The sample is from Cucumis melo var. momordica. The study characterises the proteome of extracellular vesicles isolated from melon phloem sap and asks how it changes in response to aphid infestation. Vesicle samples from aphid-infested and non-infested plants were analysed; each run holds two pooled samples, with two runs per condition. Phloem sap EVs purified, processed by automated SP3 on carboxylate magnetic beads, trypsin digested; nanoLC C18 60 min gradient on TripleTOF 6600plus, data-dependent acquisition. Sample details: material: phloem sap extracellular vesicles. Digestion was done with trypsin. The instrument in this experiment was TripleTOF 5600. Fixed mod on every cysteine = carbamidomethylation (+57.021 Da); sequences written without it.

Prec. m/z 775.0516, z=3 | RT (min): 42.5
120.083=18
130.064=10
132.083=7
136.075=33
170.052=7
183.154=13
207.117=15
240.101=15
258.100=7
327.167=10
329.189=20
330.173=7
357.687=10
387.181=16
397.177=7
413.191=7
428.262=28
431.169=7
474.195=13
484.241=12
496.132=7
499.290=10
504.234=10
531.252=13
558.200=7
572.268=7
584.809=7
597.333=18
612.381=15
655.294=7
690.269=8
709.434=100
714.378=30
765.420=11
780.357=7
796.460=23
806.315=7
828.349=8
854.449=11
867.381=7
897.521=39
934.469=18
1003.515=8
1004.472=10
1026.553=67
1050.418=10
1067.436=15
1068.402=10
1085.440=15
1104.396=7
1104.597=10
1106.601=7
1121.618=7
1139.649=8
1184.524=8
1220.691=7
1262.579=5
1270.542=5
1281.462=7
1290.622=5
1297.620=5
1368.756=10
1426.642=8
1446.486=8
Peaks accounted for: 709.434 is y7+, 1026.553 is y10+, 897.521 is y9+, 428.262 is y4+, 796.460 is y8+, 329.189 is y3+, 120.083 is Imm-F, 240.101 is b2-H2O+, 612.381 is y6+, 1067.436 is b9-H2O+, 1085.440 is b9+, 474.195 is b4-H2O+, 1068.402 is b9-NH3+, 499.290 is y5+, 1139.649 is y11+, 690.269 is b6-H2O+, 1184.524 is b10+, 1426.642 is b12+, 1121.618 is y11-H2O+, 1220.691 is y12-H2O+, 1297.620 is b11+
Suggested sequence: EQFSTDFTEVIETSPLAVPGR
Estimated confidence: very high, 99%
Alternative assignments: none found
Calculated monoisotopic mass: 2322.1380 Da
Matched intensity: 50%
Cleavages seen: 10 of 20
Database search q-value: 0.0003
Protein's organism: Cucumis melo
Observed mass: 2322.133 Da
Stretches of unproven order: E1-E9, P19-R21